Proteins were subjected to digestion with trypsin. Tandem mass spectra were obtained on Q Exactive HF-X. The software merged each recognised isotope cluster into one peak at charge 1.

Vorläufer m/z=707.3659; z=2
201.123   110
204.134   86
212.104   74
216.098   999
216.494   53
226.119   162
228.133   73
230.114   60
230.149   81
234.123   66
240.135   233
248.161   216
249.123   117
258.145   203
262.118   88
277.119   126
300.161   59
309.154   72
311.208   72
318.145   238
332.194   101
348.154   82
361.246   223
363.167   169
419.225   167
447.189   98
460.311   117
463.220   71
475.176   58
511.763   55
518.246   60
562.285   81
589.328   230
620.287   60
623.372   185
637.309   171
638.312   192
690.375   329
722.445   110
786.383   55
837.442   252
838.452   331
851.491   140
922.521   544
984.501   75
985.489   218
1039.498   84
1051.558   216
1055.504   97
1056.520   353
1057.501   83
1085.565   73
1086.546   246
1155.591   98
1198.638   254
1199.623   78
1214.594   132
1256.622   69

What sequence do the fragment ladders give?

The precursor ion at m/z 707.3659 carries charge 2+, so its neutral mass is 1412.717 Da.

With water plus a proton (19.018) as the starting point, the y ladder from the C-terminus reads:
y2 248.161: +229.143 = possibly K + T (order not shown)
y3 361.246: +113.085 = L/I
y4 460.311: +99.065 = V
y5 623.372: +163.061 = Y
y6 722.445: +99.073 = V
y7 851.491: +129.046 = E
y8 922.521: +71.030 = A
y9 1051.558: +129.037 = E
y10 1198.638: +147.080 = F
From the last y ion to the whole peptide (MH+): 215.09 = possibly N + T, or Q + S (order not shown)

The b-ion series, read from the N-terminus, with a start of 1.007 (one proton):
b2 216.098: +215.091 = possibly N + T, or Q + S (order not shown)
b3 363.167: +147.069 = F

Result: (215.091 Da)FEAEVYVL(229.143 Da), incomplete where a mass is shown. I and L are not distinguished.

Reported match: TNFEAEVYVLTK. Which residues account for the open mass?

- TN: calculated 215.091, observed 215.091
- TK: calculated 229.143, observed 229.143
Its calculated mass is 1412.719 Da, and the precursor gives 1412.717.

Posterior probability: 99%
Peak identities: b2 at 216.10; y2-18 at 230.15; y2 at 248.16; int(FEA) at 348.15; y3 at 361.25; b3 at 363.17; y4 at 460.31; int(AEVY) at 463.22; b4-17 at 475.18; y5 at 623.37; y6 at 722.45; y7 at 851.49; y8 at 922.52; y9 at 1051.56; y10 at 1198.64